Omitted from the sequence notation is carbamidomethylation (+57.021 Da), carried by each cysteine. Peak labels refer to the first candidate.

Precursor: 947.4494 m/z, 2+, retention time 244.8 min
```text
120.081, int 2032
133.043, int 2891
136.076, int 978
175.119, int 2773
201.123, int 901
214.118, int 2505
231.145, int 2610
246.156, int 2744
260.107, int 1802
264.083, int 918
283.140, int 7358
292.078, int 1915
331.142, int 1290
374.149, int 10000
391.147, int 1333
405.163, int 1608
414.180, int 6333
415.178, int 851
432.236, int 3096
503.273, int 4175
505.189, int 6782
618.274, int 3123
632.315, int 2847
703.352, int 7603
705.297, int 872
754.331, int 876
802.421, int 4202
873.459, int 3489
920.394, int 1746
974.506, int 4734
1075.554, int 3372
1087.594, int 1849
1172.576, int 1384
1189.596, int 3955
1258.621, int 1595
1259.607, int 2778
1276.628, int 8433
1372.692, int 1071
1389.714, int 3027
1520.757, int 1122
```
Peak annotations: 175.119 is y1 +R; 246.156 is y2 +A; 432.236 is y3 +W; 503.273 is y4 +A; 632.315 is y5 +E; 703.352 is y6 +A; 802.421 is y7 +V; 873.459 is y8 +A; 974.506 is y9 +T; 1075.554 is y10 +T; 1189.596 is y11 +N; 1276.628 is y12 +S; 1389.714 is y13 +L; 1520.757 is y14 +M; 214.118 is b2 +(+43.01)-AV; 374.149 is b3 +C; 505.189 is b4 +M; 618.274 is b5 +L; 920.394 is b8 +SNT; 1172.576 is y11-NH3; 1258.621 is y12-H2O; 1259.607 is y12-NH3; 1372.692 is y13-NH3; 201.123 is int LS; 260.107 is int VC; 264.083 is int CM-CO; 292.078 is int CM; 391.147 is int VCM; 405.163 is int CML; 133.043 is Imm-C(cam)
Possible identities:
1) (+43.01)-AVCMLSNTTAVAEAWAR, 0.99
Elemental formula: C79H128N24O26S2 | Calculated monoisotopic mass: 1892.8873 Da | Protein: Tubulin alpha-1C chain (TUBA1C, Q9BQE3) | Organism: Homo sapiens | Measured neutral mass: 1892.884 Da | Residues whose order the peaks leave open: A1-V2

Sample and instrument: The sample is from Homo sapiens. Sample details: material: cell line; strain: KURAMOCHI. Peptides were produced with trypsin as the protease. Fragmentation by HCD.